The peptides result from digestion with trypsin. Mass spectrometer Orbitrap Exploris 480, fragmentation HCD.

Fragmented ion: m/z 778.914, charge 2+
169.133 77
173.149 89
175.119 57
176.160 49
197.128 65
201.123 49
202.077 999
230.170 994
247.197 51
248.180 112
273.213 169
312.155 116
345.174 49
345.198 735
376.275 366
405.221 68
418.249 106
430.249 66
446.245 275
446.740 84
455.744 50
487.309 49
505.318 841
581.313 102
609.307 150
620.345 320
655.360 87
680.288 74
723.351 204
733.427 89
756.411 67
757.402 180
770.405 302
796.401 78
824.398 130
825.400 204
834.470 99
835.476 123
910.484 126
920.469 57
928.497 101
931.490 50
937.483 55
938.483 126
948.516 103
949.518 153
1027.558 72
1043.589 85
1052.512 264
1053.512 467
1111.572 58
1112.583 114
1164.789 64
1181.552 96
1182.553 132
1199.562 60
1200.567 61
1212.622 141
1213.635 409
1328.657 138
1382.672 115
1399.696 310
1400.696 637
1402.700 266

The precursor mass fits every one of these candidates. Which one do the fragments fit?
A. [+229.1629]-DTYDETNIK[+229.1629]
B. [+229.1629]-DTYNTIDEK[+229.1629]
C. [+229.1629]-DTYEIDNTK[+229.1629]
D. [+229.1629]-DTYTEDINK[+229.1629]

B; [+229.1629]-DTYNTIDEK[+229.1629]. The b and y ion matches total 8 for A, 15 for B, 8 for C and 8 for D.

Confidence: 0.99
Assigned peaks:
376.275  y1
505.318  y2
620.345  y3
733.427  y4
834.470  y5
948.516  y6
1212.622  y8
345.198  b1
446.245  b2
609.307  b3
723.351  b4
824.398  b5
937.483  b6
1052.512  b7
1181.552  b8
487.309  y2-H2O
931.490  y6-NH3
418.249  a2
581.313  a3
796.401  a5
770.405  parent-NH3++
230.170  whole tag
1182.553  b8 isotope